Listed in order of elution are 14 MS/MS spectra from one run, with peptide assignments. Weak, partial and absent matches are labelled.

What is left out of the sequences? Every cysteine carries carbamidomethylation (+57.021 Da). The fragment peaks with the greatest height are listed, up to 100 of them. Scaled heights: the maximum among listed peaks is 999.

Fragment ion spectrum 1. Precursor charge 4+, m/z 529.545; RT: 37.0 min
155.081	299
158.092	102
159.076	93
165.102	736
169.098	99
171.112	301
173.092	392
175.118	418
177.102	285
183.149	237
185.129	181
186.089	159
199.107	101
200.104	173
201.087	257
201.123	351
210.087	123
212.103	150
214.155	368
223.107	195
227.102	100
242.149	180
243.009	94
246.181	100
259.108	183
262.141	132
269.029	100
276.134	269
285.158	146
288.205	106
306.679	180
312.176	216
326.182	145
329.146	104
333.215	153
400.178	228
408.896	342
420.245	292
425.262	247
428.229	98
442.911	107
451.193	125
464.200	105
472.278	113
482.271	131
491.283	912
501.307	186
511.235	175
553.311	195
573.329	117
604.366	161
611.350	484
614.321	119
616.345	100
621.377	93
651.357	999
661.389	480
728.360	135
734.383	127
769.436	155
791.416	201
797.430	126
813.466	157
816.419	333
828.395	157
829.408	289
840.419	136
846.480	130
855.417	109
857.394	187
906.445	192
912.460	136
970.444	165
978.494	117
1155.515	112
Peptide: KVAVLHDKQSYGQGIASSVK (prob. 90%)
Molecular formula: C93H155N27O29; Bond coverage: 9 of 19; Source protein: Leucine/isoleucine/valine transporter subunit, periplasmic-binding component of ABC superfamily (livK1, Q1LKG9); Order not shown by the fragments: K1-H6, D7-Y11, V19-K20
Annotated peaks: {"246.18": "y(2)", "333.22": "y(3)", "420.25": "y(4)", "491.28": "y(5)", "604.37": "y(6)", "661.39": "y(7)", "846.48": "y(9)", "734.38": "y(14)(2+)", "442.91": "b(12)(3+)"}

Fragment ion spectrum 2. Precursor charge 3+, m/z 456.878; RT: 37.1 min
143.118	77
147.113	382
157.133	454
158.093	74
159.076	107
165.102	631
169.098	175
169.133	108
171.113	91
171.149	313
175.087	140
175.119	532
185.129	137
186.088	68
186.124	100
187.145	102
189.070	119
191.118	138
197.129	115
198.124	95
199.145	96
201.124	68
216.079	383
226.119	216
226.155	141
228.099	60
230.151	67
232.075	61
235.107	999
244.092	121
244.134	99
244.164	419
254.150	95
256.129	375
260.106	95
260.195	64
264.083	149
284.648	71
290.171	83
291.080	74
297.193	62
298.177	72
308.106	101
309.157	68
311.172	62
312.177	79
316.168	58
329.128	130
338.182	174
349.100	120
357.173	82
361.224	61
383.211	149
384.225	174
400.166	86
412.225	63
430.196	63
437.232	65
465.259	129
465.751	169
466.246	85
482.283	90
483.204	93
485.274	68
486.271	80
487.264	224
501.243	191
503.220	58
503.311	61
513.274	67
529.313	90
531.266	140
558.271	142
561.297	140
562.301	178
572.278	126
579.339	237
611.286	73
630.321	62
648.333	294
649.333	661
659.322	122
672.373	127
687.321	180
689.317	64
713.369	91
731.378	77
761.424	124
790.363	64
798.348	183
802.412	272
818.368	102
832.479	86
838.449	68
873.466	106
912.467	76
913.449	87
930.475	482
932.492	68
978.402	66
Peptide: FCMGAAW[+15.9949]REPK (prob. 45%)
Annotated peaks: {"147.11": "y(1)", "244.16": "y(2)", "529.31": "y(4)", "731.38": "y(5)", "802.41": "y(6)", "873.47": "y(7)", "437.23": "y(7)(2+)", "930.48": "y(8)", "465.75": "y(8)(2+)", "531.27": "y(9)(2+)", "611.29": "y(10)(2+)", "308.11": "b(2)", "226.16": "y(2)-18", "713.37": "y(5)-18", "912.47": "y(8)-18", "913.45": "y(8)-17", "978.40": "b(8)-18"}

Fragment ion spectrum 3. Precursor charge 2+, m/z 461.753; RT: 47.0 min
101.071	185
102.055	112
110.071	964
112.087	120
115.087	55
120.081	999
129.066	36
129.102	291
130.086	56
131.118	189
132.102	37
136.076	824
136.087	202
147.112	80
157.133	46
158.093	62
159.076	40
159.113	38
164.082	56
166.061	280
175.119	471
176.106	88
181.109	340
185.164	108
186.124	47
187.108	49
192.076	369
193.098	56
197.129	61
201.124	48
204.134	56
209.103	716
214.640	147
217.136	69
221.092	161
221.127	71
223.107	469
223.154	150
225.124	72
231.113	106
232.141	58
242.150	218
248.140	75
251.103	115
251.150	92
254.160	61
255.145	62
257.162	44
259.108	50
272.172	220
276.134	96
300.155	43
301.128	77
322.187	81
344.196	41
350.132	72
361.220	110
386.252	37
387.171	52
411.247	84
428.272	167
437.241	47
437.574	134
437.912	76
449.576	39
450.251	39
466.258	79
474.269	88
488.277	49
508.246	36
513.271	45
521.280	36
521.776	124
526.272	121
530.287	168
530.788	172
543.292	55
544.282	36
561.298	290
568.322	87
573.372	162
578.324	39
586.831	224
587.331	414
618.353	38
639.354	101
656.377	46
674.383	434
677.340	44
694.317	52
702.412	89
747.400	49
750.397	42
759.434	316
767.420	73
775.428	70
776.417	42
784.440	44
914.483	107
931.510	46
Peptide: YGELVSVR (prob. 70%)
Annotated peaks: {"175.12": "y(1)", "361.22": "y(3)", "573.37": "y(5)", "702.41": "y(6)", "759.43": "y(7)", "221.09": "b(2)", "350.13": "b(3)", "158.09": "y(1)-17", "257.16": "y(2)-17", "344.20": "y(3)-17", "193.10": "a(2)", "102.06": "Imm-E", "112.09": "Imm-R-17", "136.08": "Imm-Y"}
Likely interfering peptide: AHLQFQLDRPR (3+, m/z 460.92): b(2) 209.10, y(2) 272.17, b(3) 322.19, y(3) 428.27, y(6) 784.44, y(7) 931.51

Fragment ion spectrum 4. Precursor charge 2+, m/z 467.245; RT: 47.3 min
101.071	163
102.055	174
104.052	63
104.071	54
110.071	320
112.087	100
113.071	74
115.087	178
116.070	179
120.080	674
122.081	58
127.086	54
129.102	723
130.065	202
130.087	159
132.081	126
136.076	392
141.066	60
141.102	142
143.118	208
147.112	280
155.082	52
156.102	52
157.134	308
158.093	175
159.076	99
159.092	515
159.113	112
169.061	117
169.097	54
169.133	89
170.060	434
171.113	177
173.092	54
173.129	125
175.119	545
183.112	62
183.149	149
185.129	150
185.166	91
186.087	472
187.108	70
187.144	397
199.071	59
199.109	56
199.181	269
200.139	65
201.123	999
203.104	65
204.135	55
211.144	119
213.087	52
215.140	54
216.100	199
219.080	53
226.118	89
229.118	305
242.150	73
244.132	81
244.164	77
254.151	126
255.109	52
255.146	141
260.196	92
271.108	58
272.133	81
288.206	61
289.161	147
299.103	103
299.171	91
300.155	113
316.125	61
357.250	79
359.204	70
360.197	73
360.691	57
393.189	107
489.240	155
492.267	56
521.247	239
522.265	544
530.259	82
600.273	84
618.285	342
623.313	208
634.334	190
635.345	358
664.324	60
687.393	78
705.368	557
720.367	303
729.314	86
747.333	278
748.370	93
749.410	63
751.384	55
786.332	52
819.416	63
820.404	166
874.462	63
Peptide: DIAIQSMR (prob. 75%)
Annotated peaks: {"175.12": "y(1)", "393.19": "y(3)", "521.25": "y(4)", "634.33": "y(5)", "705.37": "y(6)", "229.12": "b(2)", "300.16": "b(3)", "158.09": "y(1)-17", "201.12": "a(2)", "101.07": "Imm-Q", "104.05": "Imm-M", "112.09": "Imm-R-17"}

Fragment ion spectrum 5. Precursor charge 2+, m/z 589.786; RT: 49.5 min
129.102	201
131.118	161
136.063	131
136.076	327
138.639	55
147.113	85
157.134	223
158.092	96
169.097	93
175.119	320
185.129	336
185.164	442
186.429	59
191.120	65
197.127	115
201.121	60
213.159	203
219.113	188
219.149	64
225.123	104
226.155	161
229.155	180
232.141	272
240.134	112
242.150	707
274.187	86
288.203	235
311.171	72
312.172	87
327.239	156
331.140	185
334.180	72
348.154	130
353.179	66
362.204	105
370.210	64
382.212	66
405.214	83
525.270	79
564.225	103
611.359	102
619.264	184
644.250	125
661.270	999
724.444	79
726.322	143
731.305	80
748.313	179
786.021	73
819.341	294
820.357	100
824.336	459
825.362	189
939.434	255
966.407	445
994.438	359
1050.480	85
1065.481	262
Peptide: IAGLYPCGDGR (prob. 99%)
Molecular formula: C50H79N15O16S; Bond coverage: 8 of 10; Source protein: Acyl-CoA transferase/carnitine dehydratase (Rmet_0819, Q1LQ71); Order not shown by the fragments: C7-D9
Annotated peaks: {"175.12": "y(1)", "232.14": "y(2)", "564.23": "y(5)", "661.27": "y(6)", "331.14": "y(6)(2+)", "824.34": "y(7)", "994.44": "y(9)", "1065.48": "y(10)", "185.13": "b(2)", "242.15": "b(3)", "158.09": "y(1)-17", "644.25": "y(6)-17", "157.13": "a(2)", "405.21": "AGLY internal", "136.08": "Imm-Y"}

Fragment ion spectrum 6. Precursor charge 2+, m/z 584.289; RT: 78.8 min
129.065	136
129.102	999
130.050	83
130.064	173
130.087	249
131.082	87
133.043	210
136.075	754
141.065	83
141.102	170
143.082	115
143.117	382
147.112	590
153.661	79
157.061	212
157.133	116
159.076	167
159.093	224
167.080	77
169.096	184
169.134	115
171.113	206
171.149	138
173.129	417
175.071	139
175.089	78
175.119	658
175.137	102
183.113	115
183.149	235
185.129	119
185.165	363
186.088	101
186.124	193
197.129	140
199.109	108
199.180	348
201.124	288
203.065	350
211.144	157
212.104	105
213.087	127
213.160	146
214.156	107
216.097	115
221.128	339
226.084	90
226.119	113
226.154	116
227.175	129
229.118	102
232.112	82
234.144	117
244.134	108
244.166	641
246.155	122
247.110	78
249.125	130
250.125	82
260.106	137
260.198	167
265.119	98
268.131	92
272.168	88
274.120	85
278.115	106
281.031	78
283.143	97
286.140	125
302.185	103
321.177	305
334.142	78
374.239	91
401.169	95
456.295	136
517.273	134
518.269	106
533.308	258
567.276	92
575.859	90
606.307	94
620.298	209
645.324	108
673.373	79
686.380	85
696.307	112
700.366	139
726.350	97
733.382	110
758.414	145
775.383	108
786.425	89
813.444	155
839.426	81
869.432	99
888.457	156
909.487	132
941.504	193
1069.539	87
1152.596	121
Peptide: no reliable match

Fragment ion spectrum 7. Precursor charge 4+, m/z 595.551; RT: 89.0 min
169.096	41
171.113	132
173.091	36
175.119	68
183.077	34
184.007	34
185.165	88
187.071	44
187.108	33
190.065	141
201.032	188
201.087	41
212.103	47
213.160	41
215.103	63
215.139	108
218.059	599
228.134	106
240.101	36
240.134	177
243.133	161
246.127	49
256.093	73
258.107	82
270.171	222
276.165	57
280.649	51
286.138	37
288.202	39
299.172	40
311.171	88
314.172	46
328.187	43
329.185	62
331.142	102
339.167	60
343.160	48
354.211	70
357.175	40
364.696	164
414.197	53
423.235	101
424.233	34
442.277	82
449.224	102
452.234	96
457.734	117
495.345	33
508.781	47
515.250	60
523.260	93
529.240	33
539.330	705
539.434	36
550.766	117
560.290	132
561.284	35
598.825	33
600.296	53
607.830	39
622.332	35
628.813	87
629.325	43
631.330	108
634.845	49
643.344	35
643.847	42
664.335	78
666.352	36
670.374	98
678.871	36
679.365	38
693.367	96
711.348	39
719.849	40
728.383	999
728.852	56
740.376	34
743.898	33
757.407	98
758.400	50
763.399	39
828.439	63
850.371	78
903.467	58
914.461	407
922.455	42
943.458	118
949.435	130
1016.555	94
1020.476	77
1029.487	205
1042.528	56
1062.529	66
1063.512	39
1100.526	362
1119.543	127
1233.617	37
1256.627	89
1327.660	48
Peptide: unidentified
Some peaks fit a peptide that may have been co-isolated: GCLEAGVADWPAHFTR (3+, m/z 596.28): y(1) 175.12, b(2) 218.06, y(2) 276.17, b(3) 331.14, y(3) 423.24, y(4) 560.29, y(5) 631.33, y(6) 728.38, y(7) 914.46, y(8) 1029.49, y(9) 1100.53, y(12) 1327.66

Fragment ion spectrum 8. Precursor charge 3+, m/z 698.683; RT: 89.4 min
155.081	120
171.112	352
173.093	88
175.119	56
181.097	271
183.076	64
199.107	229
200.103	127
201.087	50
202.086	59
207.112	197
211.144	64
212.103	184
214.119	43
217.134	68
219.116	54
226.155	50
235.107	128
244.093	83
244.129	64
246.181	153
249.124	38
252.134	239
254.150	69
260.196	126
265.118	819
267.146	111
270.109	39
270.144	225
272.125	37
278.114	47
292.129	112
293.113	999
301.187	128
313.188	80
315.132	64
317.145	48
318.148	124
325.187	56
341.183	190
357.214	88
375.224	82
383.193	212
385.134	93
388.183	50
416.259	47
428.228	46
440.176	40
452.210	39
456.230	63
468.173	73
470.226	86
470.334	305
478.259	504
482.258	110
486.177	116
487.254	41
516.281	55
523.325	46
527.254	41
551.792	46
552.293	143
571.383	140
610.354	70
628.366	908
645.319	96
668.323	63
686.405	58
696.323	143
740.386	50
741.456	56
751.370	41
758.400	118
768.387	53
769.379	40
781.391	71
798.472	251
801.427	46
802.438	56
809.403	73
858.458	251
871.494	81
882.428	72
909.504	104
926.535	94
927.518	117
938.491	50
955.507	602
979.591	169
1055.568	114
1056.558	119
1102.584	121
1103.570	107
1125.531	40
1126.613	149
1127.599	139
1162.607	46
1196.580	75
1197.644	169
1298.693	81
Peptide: unassigned
Some peaks fit a peptide that may have been co-isolated: YEFPGDDTPIIK (2+, m/z 697.85): y(2) 260.20, b(2) 293.11, y(4) 470.33, y(5) 571.38, y(6) 686.41, y(8) 858.46, y(9) 955.51, y(10) 1102.58

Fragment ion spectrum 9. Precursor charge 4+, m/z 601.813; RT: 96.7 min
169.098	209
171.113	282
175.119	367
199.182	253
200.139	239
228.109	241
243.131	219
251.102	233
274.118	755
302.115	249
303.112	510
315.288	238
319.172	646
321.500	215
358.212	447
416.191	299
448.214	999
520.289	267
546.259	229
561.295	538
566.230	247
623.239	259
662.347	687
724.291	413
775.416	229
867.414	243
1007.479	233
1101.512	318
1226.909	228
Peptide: LGMNIISTKDHGQSFLTLESGR (prob. 90%)
Molecular formula: C103H170N30O34S; Bond coverage: 7 of 21; Source protein: Glutamate and aspartate transporter subunit periplasmic-binding component of ABC superfamily (gltI, Q1LRE1); Order not shown by the fragments: L1-G2, M3-N4, I5-L16, S20-G21
Annotated peaks: {"175.12": "y(1)", "319.17": "y(3)", "448.21": "y(4)", "561.30": "y(5)", "662.35": "y(6)", "171.11": "b(2)", "416.19": "b(4)", "303.11": "GMN internal"}

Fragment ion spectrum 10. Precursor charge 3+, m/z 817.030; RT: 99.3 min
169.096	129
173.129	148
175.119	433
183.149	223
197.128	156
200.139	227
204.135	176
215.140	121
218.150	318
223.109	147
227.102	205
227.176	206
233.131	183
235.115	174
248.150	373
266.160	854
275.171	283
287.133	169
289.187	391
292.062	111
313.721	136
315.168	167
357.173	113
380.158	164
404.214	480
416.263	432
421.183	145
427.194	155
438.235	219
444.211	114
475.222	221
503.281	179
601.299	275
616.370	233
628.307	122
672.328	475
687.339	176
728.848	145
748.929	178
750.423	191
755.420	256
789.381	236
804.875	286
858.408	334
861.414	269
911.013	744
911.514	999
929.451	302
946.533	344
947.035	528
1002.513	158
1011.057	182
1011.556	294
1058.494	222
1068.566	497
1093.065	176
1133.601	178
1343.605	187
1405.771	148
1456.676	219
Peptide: TGDSAGNSQVAGSMQEAWAYYAGK (prob. 90%)
Molecular formula: C104H153N29O38S; Bond coverage: 7 of 23; Source protein: PilY1, Type IV fimbrial biogenesis protein (Signal peptide) (pilY1, Q1LBC8); Order not shown by the fragments: T1-Q15, W18-A19, G23-K24
Annotated peaks: {"204.14": "y(2)", "275.17": "y(3)", "438.24": "y(4)", "601.30": "y(5)", "858.41": "y(7)", "929.45": "y(8)", "1058.49": "y(9)"}

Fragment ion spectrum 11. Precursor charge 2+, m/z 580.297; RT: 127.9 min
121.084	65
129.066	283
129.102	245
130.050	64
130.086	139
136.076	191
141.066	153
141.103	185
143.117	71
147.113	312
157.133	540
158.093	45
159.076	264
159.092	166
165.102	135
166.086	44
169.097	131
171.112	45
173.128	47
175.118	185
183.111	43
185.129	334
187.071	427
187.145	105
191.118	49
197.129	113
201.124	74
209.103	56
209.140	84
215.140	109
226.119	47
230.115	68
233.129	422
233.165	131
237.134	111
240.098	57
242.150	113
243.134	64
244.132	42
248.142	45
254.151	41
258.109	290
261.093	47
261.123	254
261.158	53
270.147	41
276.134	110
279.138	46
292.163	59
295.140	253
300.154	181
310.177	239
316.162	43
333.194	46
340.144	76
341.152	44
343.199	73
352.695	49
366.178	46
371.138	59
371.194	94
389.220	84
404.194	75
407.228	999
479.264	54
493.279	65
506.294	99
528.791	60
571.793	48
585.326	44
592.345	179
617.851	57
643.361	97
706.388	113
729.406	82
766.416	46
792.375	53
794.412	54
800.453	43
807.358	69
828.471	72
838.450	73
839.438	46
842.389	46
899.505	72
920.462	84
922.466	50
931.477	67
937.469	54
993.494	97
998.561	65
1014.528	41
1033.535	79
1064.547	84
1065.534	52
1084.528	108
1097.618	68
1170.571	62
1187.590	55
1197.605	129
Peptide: unidentified

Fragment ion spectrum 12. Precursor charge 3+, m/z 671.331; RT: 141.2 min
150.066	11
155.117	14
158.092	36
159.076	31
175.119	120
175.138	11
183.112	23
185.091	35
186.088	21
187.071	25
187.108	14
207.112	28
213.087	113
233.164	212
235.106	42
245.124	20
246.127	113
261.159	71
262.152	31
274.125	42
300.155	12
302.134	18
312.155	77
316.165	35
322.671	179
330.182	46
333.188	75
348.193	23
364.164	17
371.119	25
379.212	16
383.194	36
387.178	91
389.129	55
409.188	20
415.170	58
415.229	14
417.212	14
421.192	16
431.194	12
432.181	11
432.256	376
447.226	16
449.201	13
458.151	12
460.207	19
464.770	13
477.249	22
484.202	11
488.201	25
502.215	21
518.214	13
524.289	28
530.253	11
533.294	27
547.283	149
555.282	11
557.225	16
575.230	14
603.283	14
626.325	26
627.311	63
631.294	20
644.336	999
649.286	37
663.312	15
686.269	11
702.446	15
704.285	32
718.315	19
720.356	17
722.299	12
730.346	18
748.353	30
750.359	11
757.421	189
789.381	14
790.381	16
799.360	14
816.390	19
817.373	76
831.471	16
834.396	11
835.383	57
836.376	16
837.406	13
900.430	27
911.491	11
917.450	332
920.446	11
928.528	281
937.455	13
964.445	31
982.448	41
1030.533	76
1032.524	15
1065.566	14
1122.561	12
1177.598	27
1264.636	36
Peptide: FLNASDVSFLCLPDVASR isolated at M+1 (prob. 90%)
Molecular formula: C89H139N23O28S; Bond coverage: 12 of 17; Order not shown by the fragments: F1-L2, N3-V7
Annotated peaks: {"175.12": "y(1)", "262.15": "y(2)", "333.19": "y(3)", "432.26": "y(4)", "547.28": "y(5)", "644.34": "y(6)", "322.67": "y(6)(2+)", "757.42": "y(7)", "379.21": "y(7)(2+)", "917.45": "y(8)", "1030.53": "y(9)", "1177.60": "y(10)", "1264.64": "y(11)", "261.16": "b(2)", "834.40": "b(8)", "158.09": "y(1)-17", "245.12": "y(2)-17", "415.23": "y(4)-17", "530.25": "y(5)-17", "626.33": "y(6)-18", "627.31": "y(6)-17", "900.43": "y(8)-17", "730.35": "b(7)-17", "816.39": "b(8)-18", "817.37": "b(8)-17", "964.45": "b(9)-17", "233.16": "a(2)", "159.08": "AS internal", "185.09": "PD-28 internal", "186.09": "NA internal", "187.11": "VS internal", "207.11": "SF-28 internal", "213.09": "PD internal", "235.11": "SF internal", "302.13": "SDV internal", "312.16": "PDV internal", "330.18": "SFL-18 internal", "348.19": "SFL internal", "383.19": "PDVA internal", "421.19": "FLC internal", "449.20": "DVSF internal"}

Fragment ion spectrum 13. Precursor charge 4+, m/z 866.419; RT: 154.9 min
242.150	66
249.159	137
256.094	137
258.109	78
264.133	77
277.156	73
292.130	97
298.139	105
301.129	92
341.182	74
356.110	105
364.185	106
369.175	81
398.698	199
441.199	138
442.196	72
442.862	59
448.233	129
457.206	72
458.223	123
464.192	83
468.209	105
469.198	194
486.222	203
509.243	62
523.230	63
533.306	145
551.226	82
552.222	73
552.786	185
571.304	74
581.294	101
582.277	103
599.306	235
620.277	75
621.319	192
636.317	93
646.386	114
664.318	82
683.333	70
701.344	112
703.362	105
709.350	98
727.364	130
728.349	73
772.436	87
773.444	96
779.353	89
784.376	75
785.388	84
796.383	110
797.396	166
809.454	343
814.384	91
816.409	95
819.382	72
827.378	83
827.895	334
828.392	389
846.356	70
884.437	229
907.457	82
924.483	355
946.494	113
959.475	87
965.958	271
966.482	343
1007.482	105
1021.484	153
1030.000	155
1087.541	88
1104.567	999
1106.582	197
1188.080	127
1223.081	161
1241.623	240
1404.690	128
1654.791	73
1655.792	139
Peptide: none found

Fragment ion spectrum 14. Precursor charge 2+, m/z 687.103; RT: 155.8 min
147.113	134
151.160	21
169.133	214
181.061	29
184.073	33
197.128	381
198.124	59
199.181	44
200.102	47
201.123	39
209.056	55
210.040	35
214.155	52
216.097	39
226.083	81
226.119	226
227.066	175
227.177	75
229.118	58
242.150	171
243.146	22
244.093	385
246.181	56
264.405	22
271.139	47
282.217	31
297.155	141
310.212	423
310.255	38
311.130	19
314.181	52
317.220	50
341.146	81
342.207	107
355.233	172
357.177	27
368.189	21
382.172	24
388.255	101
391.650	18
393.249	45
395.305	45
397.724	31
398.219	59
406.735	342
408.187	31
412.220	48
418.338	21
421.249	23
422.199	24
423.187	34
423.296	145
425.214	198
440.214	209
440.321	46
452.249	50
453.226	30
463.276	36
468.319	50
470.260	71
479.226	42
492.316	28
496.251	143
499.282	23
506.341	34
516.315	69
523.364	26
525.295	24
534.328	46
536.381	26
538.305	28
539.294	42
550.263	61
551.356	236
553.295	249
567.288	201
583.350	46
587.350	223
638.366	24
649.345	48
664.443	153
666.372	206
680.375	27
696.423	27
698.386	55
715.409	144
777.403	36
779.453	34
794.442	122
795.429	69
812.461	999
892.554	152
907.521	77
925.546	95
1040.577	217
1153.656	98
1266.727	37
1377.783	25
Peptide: no reliable match
Some peaks fit a peptide that may have been co-isolated: DQPVILQLLDLPQAQAAVK (3+, m/z 687.40): y(1) 147.11, b(2) 244.09, y(2) 246.18, y(3) 317.22, b(3) 341.15, y(4) 388.26, b(4) 440.21, y(5) 516.32, b(5) 553.30, y(6) 587.35, y(7) 715.41, b(7) 794.44, y(8) 812.46, b(8) 907.52, y(9) 925.55, y(10) 1040.58, y(11) 1153.66

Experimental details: The biological material was derived from Cupriavidus metallidurans CH34. Experimental condition: medium: Tris-buffered mineral salt medium with sodium gluconate. The proteins underwent trypsin digestion. These are HCD spectra acquired on Orbitrap Exploris 480.